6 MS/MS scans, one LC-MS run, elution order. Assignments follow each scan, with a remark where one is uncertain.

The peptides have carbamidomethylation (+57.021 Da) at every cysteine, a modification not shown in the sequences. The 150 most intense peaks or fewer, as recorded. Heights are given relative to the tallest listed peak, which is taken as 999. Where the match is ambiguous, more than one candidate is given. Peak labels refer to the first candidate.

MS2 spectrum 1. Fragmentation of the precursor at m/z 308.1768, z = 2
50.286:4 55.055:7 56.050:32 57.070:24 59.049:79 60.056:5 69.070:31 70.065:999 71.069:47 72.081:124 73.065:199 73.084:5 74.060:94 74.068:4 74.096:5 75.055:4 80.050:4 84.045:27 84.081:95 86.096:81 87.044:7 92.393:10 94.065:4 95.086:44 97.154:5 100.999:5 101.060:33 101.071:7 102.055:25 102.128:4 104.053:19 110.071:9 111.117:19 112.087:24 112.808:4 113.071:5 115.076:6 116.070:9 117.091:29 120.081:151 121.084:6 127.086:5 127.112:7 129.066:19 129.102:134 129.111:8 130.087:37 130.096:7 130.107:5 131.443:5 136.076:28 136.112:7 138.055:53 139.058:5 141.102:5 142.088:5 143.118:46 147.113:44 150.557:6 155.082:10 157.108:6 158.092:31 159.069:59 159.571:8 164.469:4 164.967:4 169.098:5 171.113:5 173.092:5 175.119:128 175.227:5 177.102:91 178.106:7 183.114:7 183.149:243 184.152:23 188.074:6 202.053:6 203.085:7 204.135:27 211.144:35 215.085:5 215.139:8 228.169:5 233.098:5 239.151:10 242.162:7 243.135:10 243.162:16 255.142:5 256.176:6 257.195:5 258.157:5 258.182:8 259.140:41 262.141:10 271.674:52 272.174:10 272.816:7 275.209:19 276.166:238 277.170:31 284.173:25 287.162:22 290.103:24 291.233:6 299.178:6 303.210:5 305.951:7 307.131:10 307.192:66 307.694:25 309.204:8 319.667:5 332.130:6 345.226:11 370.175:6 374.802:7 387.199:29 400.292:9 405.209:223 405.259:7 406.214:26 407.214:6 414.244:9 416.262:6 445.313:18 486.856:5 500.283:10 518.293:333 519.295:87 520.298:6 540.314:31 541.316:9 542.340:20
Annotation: -
Peptide call: no peptide assigned

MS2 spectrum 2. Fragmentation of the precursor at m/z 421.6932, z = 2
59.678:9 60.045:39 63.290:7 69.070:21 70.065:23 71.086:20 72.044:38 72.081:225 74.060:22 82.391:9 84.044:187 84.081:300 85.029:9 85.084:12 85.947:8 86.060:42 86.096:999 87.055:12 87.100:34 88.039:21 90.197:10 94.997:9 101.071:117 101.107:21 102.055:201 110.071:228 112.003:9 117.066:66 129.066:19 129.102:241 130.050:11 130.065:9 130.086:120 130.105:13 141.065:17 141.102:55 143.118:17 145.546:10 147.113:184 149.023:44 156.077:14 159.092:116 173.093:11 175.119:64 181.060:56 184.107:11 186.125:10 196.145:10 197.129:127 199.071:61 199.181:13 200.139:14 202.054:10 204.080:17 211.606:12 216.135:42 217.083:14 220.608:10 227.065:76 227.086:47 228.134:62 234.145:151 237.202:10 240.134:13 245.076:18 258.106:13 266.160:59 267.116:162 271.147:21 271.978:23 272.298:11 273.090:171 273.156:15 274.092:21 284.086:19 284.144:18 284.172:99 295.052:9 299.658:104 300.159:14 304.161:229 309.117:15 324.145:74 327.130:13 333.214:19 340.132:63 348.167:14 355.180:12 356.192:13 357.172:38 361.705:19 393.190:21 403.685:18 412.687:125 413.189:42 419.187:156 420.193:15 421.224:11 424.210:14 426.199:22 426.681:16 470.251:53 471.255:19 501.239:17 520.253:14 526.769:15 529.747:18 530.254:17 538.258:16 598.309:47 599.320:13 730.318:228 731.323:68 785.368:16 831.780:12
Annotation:
m/z 147.113: y1 +K
m/z 284.172: y2 +H
m/z 470.251: y3 +W
m/z 271.147: y4 2+ +A
m/z 598.309: y5 +G
m/z 299.658: y5 2+
m/z 357.172: y6 2+ +D
m/z 245.076: b2 +ED
m/z 129.102: y1-H2O
m/z 130.086: y1-NH3
m/z 266.160: y2-H2O
m/z 348.167: y6-H2O 2+
m/z 227.065: b2-H2O
m/z 284.086: b3-H2O
m/z 102.055: a1
m/z 217.083: a2
m/z 412.687: prec-H2O 2+
m/z 84.044: imm. E-H2O
m/z 84.081: imm. K-NH3
m/z 88.039: imm. D
m/z 101.107: imm. K
m/z 110.071: imm. H
m/z 159.092: imm. W
m/z 85.084: imm. K-NH3 13C
m/z 300.159: y5 2+ 13C
m/z 413.189: prec-H2O 2+ 13C
m/z 471.255: y3 13C
Peptide call: EDGAWHK
Certainty: highly likely
Mods: none | Monoisotopic mass: 841.3719 Da

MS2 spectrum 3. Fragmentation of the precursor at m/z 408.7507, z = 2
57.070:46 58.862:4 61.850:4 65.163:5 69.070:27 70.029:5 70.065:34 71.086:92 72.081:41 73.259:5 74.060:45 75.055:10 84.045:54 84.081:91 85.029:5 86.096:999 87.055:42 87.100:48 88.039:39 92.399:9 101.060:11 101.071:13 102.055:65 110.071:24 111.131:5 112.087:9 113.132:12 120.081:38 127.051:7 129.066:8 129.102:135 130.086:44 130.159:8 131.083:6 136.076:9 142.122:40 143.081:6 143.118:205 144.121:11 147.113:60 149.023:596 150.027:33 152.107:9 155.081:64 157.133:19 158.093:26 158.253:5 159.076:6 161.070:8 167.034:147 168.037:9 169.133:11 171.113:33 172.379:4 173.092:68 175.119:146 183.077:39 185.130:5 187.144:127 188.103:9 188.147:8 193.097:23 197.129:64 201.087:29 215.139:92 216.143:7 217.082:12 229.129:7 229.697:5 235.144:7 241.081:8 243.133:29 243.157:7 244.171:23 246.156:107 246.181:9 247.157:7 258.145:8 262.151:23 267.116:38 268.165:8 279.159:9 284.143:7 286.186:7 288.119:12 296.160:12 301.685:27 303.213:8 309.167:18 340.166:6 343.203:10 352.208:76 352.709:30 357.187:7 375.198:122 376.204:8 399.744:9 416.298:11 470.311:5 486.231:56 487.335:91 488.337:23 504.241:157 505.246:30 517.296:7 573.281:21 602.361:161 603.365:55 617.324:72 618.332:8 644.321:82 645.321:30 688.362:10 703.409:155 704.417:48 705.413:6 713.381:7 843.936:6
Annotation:
m/z 175.119: y1 +R
m/z 303.213: y2 +K
m/z 416.298: y3 +L
m/z 487.335: y4 +A
m/z 244.171: y4 2+
m/z 602.361: y5 +D
m/z 301.685: y5 2+
m/z 703.409: y6 +T
m/z 352.208: y6 2+
m/z 215.139: b2 +IT
m/z 158.093: y1-NH3
m/z 286.186: y2-NH3
m/z 470.311: y4-NH3
m/z 343.203: y6-H2O 2+
m/z 197.129: b2-H2O
m/z 187.144: a2
m/z 399.744: prec-H2O 2+
m/z 157.133: AL-CO internal
m/z 185.130: AL internal
m/z 217.082: TD internal
m/z 288.119: TDA internal
m/z 74.060: imm. T
m/z 84.081: imm. K-NH3
m/z 86.096: imm. L/I
m/z 88.039: imm. D
m/z 112.087: imm. R-NH3
m/z 87.100: imm. L/I 13C
m/z 188.147: a2 13C
m/z 216.143: b2 13C
m/z 352.709: y6 2+ 13C
m/z 488.337: y4 13C
m/z 603.365: y5 13C
m/z 704.417: y6 13C
Peptide call: ITDALKR
Certainty: less likely
Competing matches: LTDALKR [less likely]

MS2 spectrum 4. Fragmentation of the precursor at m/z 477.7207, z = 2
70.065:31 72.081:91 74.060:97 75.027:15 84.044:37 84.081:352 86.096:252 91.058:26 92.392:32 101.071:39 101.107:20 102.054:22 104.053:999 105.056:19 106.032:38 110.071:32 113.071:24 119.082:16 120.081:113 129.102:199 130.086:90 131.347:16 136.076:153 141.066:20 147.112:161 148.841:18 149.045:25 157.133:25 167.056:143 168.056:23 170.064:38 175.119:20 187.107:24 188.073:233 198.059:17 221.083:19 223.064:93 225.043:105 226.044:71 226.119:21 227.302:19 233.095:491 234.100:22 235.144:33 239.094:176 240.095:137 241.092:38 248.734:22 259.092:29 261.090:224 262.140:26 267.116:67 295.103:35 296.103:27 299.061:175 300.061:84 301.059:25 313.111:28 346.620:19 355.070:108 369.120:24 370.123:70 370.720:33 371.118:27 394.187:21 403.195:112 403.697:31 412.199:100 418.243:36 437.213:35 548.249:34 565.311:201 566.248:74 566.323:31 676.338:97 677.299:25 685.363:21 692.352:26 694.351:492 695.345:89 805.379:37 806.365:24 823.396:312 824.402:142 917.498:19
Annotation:
m/z 147.112: y1 +K
m/z 262.140: y2 +D
m/z 418.243: y3 +R
m/z 565.311: y4 +F
m/z 694.351: y5 +E
m/z 823.396: y6 +E
m/z 412.199: y6 2+
m/z 261.090: b2 +ME
m/z 129.102: y1-H2O
m/z 130.086: y1-NH3
m/z 676.338: y5-H2O
m/z 805.379: y6-H2O
m/z 806.365: y6-NH3
m/z 403.195: y6-H2O 2+
m/z 233.095: a2
m/z 259.092: EE internal
m/z 548.249: EFRD internal
m/z 84.044: imm. E-H2O
m/z 84.081: imm. K-NH3
m/z 101.107: imm. K
m/z 102.054: imm. E
m/z 104.053: imm. M
m/z 120.081: imm. F
m/z 105.056: imm. M 13C
m/z 234.100: a2 13C
m/z 403.697: y6-H2O 2+ 13C
m/z 824.402: y6 13C
Peptide call: MEEFRDK
Certainty: almost certain
Mods: none | Monoisotopic mass: 953.4277 Da | Protein match: UDP-N-acetylmuramoylalanine--D-glutamate ligase (murD, O25236) | Species: Helicobacter pylori

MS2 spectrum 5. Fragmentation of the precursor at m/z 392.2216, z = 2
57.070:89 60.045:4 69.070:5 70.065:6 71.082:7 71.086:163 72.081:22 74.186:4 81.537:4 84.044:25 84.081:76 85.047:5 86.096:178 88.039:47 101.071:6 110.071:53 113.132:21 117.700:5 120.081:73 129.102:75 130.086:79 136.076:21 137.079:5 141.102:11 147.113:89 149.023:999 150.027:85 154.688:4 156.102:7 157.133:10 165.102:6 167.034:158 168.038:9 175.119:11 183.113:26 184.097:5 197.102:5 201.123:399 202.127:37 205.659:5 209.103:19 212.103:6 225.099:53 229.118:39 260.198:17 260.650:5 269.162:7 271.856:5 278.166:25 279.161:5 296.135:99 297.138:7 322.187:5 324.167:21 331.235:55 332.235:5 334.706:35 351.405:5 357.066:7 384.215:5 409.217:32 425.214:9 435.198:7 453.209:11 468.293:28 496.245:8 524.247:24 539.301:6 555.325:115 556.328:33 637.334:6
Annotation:
m/z 147.113: y1 +K
m/z 260.198: y2 +L
m/z 331.235: y3 +A
m/z 468.293: y4 +H
m/z 555.325: y5 +S
m/z 278.166: y5 2+
m/z 334.706: y6 2+ +L
m/z 229.118: b2 +DL
m/z 453.209: b4 +SH
m/z 524.247: b5 +A
m/z 637.334: b6 +L
m/z 129.102: y1-H2O
m/z 130.086: y1-NH3
m/z 269.162: y5-H2O 2+
m/z 435.198: b4-H2O
m/z 88.039: a1
m/z 201.123: a2
m/z 425.214: a4
m/z 296.135: SHA internal
m/z 322.187: HAL internal
m/z 409.217: LSHA internal
m/z 60.045: imm. S
m/z 84.081: imm. K-NH3
m/z 86.096: imm. L/I
m/z 110.071: imm. H
m/z 202.127: a2 13C
m/z 297.138: SHA internal 13C
m/z 332.235: y3 13C
m/z 556.328: y5 13C
Peptide call: DLSHALK
Certainty: highly likely
Mods: none | Monoisotopic mass: 782.4287 Da

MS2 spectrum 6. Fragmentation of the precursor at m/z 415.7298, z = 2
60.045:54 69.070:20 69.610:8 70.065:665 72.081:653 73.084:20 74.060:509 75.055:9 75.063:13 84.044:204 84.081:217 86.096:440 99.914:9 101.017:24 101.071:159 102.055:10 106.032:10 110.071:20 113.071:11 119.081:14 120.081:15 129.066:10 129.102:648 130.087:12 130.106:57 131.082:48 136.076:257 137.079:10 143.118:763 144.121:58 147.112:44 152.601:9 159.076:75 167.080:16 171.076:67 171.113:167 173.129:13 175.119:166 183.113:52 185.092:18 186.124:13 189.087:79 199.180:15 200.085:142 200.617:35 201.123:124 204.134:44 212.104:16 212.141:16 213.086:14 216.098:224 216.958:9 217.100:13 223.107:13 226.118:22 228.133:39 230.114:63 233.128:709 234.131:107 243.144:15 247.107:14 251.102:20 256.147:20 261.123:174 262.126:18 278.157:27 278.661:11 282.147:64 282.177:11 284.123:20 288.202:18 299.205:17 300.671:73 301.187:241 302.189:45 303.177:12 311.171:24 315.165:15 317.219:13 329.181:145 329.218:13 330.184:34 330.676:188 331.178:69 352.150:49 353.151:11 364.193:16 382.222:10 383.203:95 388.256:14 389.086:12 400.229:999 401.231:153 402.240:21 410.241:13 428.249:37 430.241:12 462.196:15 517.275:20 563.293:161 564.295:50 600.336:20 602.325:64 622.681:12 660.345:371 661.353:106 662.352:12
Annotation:
m/z 175.119: y1 +R
m/z 303.177: y2 +Q
m/z 400.229: y3 +P
m/z 563.293: y4 +Y
m/z 282.147: y4 2+
m/z 660.345: y5 +P
m/z 330.676: y5 2+
m/z 171.113: b2 +AV
m/z 382.222: y3-H2O
m/z 383.203: y3-NH3
m/z 143.118: a2
m/z 226.118: PQ internal
m/z 233.128: PY-CO internal
m/z 261.123: PY internal
m/z 70.065: imm. P
m/z 72.081: imm. V
m/z 84.044: imm. Q-NH3
m/z 101.071: imm. Q
m/z 136.076: imm. Y
m/z 73.084: imm. V 13C
m/z 137.079: imm. Y 13C
m/z 144.121: a2 13C
m/z 234.131: PY-CO internal 13C
m/z 262.126: PY internal 13C
m/z 331.178: y5 2+ 13C
m/z 401.231: y3 13C
m/z 564.295: y4 13C
m/z 661.353: y5 13C
m/z 662.352: y5 13C2
Peptide call: AVPYPQR
Certainty: more likely than not

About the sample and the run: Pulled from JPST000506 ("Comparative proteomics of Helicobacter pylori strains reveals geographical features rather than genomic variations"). Conditions of this sample: organism: Helicobacter pylori. Proteolysis was carried out with trypsin.